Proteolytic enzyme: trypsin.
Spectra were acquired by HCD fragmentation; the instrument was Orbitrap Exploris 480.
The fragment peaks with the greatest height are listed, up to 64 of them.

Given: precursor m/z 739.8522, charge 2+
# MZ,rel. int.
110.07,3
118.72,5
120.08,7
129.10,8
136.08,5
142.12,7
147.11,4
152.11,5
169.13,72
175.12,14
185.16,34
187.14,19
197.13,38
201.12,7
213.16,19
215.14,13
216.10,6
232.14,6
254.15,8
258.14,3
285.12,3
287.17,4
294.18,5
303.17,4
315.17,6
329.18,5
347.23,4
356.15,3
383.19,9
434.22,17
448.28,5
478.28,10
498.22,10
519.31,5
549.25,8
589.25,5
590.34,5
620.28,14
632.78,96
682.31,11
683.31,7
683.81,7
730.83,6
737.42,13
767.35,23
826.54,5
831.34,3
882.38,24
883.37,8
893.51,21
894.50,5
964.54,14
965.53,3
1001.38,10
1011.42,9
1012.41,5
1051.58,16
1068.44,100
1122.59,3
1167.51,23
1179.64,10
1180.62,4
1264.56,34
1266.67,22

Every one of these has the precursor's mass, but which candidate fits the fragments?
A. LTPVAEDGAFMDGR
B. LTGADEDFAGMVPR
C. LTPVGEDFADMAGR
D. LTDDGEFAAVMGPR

C, sequence LTPVGEDFADMAGR. b and y ions matched in the spectrum: 8 for A, 5 for B, 15 for C and 5 for D.

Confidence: 99%
Interpreted peaks:
120.08 → Imm-F
175.12 → y1
187.14 → a2
197.13 → b2-H2O
215.14 → b2
232.14 → y2
254.15 → internal PVG
294.18 → b3-H2O
303.17 → y3
383.19 → internal PVGE
434.22 → y4
498.22 → internal PVGED
549.25 → y5
620.28 → y6
632.78 → y12++
683.31 → y13++
683.81 → y13++ 13C
767.35 → y7
882.38 → y8
1011.42 → y9
1068.44 → y10
1167.51 → y11
1264.56 → y12